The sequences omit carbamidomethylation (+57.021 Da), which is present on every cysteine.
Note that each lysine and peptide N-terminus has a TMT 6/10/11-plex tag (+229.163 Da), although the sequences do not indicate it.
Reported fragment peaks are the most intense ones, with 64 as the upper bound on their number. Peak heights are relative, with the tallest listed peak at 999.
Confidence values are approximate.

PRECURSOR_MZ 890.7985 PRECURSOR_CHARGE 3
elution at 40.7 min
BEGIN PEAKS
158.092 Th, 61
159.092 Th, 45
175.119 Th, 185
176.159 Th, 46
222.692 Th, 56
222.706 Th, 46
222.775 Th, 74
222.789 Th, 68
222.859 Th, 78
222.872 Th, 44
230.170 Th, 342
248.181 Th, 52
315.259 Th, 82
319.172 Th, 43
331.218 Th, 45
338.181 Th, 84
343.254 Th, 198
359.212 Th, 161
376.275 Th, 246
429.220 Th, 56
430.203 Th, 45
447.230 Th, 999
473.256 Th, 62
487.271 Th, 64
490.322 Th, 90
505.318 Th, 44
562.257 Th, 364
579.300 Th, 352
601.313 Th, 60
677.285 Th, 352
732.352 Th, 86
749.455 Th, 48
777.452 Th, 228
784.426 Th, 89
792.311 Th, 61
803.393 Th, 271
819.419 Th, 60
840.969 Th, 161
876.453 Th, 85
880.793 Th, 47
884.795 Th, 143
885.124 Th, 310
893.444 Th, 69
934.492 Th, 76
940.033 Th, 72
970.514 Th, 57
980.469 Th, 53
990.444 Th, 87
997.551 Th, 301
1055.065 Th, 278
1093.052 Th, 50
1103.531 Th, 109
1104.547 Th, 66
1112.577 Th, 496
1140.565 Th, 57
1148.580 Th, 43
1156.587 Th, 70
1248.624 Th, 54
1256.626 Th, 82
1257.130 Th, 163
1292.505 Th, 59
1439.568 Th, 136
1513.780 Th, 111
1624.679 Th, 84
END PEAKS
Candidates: {"EQNMAPTRPLSILVVDDDQGSR": "99%"}
PTMs: only the fixed ones
Precursor error: +3.4 ppm
Intensity explained: 69%
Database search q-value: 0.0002
Fragment assignments: y1-NH3+ (158.092), y1+ (175.119), tag ion (230.170), y3+ (319.172), a1+ (331.218), b1+ (359.212), y4-H2O+ (429.220), y4-NH3+ (430.203), y4+ (447.230), b2+ (487.271), y5+ (562.257), b8++ (579.300), b3+ (601.313), y6+ (677.285), b4+ (732.352), b12++ (784.426), y7+ (792.311), b5+ (803.393), b13++ (840.969), parent-H2O+++ (884.795), parent-NH3+++ (885.124), y17++ (934.492), b15++ (940.033), y9+ (990.444), b16++ (997.551), b17++ (1055.065), y10+ (1103.531), b18++ (1112.577), b8-NH3+ (1140.565), y21++ (1156.587), b21++ (1248.624), y14+ (1513.780)

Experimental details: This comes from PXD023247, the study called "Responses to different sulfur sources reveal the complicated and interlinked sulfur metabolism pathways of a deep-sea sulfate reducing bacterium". The specimen is from Oceanidesulfovibrio marinus. The proteins had been digested by trypsin. MS instrument: Q Exactive Plus | fragmentation: HCD.